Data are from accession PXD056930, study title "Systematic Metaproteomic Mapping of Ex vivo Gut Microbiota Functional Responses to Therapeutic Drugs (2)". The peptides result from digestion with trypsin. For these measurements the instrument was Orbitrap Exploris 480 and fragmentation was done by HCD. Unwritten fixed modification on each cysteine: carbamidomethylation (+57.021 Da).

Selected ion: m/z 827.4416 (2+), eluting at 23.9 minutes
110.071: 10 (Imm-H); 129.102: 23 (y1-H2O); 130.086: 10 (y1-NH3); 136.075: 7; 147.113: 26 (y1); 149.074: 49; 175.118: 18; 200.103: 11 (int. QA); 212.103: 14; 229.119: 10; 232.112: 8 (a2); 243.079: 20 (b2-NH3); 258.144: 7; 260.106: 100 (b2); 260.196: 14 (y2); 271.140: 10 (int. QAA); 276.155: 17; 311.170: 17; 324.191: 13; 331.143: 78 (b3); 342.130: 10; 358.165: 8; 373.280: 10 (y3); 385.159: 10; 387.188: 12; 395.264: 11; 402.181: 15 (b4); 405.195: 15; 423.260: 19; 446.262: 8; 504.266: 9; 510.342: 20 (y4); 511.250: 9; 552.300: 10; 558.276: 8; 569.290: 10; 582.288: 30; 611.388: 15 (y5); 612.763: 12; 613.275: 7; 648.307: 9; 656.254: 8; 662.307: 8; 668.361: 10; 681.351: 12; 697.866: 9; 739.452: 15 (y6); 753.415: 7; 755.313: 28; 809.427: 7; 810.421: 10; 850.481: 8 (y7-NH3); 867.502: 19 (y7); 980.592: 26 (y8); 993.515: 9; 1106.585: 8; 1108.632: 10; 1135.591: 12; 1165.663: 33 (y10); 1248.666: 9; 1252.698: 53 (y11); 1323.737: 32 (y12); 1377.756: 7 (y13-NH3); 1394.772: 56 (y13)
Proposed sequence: MQAASGQLQQTHLLK, very high
Modifications: none
Molecular formula: C70H120N22O22S
Monoisotopic mass: 1652.8668 Da
Mass error: +1.1 ppm
Matched intensity: 56%
Cleavages seen: 12 of 14
Observed mass: 1652.869 Da
Order not shown by the fragments: M1-Q2, G6-Q7